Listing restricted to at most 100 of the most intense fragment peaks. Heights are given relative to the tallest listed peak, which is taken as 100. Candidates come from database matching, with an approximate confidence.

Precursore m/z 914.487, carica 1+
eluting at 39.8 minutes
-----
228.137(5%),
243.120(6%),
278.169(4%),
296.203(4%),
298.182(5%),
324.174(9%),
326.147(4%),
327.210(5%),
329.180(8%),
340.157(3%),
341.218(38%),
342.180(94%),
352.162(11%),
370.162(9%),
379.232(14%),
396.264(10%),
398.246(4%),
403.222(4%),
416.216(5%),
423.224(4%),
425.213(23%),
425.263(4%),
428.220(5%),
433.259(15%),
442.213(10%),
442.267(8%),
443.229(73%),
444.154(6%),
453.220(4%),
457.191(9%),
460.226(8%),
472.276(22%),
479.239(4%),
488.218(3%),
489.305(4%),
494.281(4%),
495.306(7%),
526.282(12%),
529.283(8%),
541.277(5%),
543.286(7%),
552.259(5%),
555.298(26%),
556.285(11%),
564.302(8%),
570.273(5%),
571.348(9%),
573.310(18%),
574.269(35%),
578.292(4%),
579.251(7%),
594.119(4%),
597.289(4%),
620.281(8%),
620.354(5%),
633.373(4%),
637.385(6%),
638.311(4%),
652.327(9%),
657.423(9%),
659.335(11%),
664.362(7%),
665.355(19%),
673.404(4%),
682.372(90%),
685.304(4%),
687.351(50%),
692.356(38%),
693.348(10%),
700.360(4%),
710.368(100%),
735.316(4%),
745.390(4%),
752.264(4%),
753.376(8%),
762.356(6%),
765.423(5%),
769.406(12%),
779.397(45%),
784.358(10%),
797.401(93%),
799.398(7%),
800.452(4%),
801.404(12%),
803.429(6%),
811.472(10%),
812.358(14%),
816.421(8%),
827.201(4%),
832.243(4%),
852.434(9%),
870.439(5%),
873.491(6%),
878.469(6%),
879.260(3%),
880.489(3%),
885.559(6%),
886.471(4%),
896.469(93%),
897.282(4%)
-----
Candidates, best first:
* LNLMTHSV 99%
PTMs: none; Calculated monoisotopic mass: 913.4691 Da; Bond coverage: 7 of 7; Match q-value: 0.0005; Protein match: Cystic fibrosis transmembrane conductance regulator (CFTR, P13569); Location: 770-777; Order not fixed by the main ion series: none
Labelled peaks: 228.137: b2, 324.174: y3-H2O, 326.147: internal-THS, 341.218: b3, 342.180: y3, 370.162: internal-MTH, 425.213: y4-H2O, 443.229: y4, 457.191: internal-MTHS, 460.226: internal-NLMT, 555.298: b5-H2O, 556.285: b5-NH3, 573.310: b5, 574.269: y5, 682.372: a6, 687.351: y6, 692.356: b6-H2O, 693.348: b6-NH3, 710.368: b6, 769.406: a7, 779.397: b7-H2O, 784.358: y7-NH3, 797.401: b7, 801.404: y7, 896.469: prec-H2O

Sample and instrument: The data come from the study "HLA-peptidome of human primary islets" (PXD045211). The sample originates from Homo sapiens. The study asks how interferon-alpha changes the HLA class I peptide repertoire presented by pancreatic beta cells, relevant to type 1 diabetes. This dataset holds the validation arm: HLA-I-bound peptides eluted from untreated primary human islet preparations from two non-diabetic donors, each injected twice. Recorded for this sample: material: pancreatic islets; clinical group: non-diabetic donor; treatment: none (untreated); extract: HLA class I-bound peptides (W6/32 immunoprecipitation). The peptides under study were measured in the absence of a protease digestion step. Source instrument: timsTOF SCP.